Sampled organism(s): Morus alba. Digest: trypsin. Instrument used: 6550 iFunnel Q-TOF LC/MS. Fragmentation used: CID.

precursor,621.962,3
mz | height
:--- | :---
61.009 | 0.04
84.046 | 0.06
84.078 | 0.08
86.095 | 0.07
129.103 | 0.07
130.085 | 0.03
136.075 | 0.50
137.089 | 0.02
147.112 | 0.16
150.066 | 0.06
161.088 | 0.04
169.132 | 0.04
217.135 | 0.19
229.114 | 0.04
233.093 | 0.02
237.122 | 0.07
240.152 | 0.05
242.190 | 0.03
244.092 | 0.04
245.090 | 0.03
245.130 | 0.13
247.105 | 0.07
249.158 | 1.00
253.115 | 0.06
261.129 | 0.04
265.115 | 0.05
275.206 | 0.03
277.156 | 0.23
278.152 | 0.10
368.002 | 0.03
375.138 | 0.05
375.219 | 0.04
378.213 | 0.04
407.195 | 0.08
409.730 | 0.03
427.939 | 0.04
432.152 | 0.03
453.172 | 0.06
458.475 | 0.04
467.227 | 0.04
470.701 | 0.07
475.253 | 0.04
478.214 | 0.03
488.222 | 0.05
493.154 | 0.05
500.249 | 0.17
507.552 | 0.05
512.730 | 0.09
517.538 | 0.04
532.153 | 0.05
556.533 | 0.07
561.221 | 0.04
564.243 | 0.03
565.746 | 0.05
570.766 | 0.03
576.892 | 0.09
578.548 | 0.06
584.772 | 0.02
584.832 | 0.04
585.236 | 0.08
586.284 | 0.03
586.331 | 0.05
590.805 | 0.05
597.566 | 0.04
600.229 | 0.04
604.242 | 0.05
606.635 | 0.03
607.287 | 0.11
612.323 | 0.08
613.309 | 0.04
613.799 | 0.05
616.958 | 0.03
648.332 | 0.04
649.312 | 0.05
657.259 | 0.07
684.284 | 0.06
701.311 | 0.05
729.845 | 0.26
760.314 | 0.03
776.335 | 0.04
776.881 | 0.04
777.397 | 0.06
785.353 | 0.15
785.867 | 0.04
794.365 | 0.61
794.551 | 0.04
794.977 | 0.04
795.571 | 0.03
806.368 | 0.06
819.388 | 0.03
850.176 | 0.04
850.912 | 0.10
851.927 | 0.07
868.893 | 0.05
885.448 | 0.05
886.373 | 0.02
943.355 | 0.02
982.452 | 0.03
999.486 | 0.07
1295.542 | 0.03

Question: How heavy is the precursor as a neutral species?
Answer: 1862.864 Da, the result of (m/z minus 1.00728) times 3.

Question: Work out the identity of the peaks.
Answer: 147.112: y1, 275.206: y2, 409.730: y6(2+), 590.805: y9(2+), 729.845: y11(2+), 794.365: y12(2+), 850.912: y13(2+), 277.156: b2, 684.284: b5, 129.103: y1-H2O, 130.085: y1-NH3, 785.353: y12-H2O(2+), 785.867: y12-NH3(2+), 249.158: a2, 86.095: imm L/I, 136.075: imm Y

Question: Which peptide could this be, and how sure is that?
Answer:
1) YIEYDTNFREEEKK (0.99)

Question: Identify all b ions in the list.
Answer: b2 and b5.

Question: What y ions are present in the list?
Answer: y1, y2, y6, y9, y11, y12 and y13.

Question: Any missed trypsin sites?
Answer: 2: after R9 and K13.